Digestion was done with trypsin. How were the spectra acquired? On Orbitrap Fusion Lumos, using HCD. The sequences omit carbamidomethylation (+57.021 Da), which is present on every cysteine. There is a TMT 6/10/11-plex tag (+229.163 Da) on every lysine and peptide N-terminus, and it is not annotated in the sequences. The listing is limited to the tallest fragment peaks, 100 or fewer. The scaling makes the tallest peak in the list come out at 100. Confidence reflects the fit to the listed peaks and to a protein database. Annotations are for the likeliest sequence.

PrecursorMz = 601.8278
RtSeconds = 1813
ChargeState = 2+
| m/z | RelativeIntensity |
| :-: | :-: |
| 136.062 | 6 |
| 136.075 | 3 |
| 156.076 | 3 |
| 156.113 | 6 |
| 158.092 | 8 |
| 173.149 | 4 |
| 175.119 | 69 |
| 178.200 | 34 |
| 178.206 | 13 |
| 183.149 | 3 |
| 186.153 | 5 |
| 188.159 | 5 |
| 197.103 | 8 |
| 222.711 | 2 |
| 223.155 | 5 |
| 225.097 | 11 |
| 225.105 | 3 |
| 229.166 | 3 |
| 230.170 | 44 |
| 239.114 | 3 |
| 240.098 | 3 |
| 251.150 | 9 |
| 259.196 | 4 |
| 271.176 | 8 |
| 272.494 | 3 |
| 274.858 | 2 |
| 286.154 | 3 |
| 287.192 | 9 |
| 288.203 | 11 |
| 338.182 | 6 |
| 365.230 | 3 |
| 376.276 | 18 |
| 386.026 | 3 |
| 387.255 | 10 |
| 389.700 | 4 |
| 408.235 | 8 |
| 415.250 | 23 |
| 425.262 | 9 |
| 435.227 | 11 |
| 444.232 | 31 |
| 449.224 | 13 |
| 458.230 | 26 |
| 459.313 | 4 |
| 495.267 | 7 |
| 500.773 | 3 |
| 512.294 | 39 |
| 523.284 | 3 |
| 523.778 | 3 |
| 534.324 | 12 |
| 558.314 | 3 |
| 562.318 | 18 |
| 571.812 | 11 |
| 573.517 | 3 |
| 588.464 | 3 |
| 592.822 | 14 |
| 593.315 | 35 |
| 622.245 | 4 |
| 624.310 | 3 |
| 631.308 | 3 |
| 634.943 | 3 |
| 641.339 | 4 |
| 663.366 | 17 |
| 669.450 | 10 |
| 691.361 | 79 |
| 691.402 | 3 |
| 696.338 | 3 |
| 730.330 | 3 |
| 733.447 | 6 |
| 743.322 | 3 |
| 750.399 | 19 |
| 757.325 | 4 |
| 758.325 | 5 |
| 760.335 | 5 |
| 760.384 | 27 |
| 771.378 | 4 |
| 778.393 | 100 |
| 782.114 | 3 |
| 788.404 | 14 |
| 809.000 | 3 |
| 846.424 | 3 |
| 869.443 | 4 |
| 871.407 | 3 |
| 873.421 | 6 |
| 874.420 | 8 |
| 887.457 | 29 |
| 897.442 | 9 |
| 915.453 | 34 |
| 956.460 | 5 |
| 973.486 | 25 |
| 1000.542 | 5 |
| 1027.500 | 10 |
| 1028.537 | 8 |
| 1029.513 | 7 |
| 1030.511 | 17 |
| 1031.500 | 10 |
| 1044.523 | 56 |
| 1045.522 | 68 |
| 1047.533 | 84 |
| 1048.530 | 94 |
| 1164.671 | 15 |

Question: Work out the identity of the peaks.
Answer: y1 +R at 175.119 | y2 +L at 288.203 | y3 +H at 425.262 | y4 +S at 512.294 | y5 +E at 641.339 | y6 +F at 788.404 | b1 +G at 287.192 | b2 +Q at 415.250 | b3 +F at 562.318 | b4 +E at 691.361 | b5 +S at 778.393 | b6 +H at 915.453 | b6(2+) at 458.230 | b7 +L at 1028.537 | y1-17 at 158.092 | y2-17 at 271.176 | y3-17 at 408.235 | y4-17 at 495.267 | y5-17 at 624.310 | y6-17 at 771.378 | b5-18 at 760.384 | b6-18 at 897.442 | b6-18(2+) at 449.224 | a1 at 259.196 | a2 at 387.255 | a3 at 534.324 | a4 at 663.366 | a5 at 750.399 | a6 at 887.457 | a7 at 1000.542 | parent-18(2+) at 592.822 | parent-17(2+) at 593.315 | internal-SH-28 at 197.103 | internal-HL-28 at 223.155 | internal-SH at 225.097 | internal-HL at 251.150 | internal-SHL at 338.182 | cleaved tag at 230.170

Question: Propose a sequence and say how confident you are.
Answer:
1. GQFESHLR - 0.99

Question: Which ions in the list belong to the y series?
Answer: y1, y2, y3, y4, y5 and y6.

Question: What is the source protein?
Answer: Acid ceramidase (Asah1, Q9WV54), residues 378 to 385.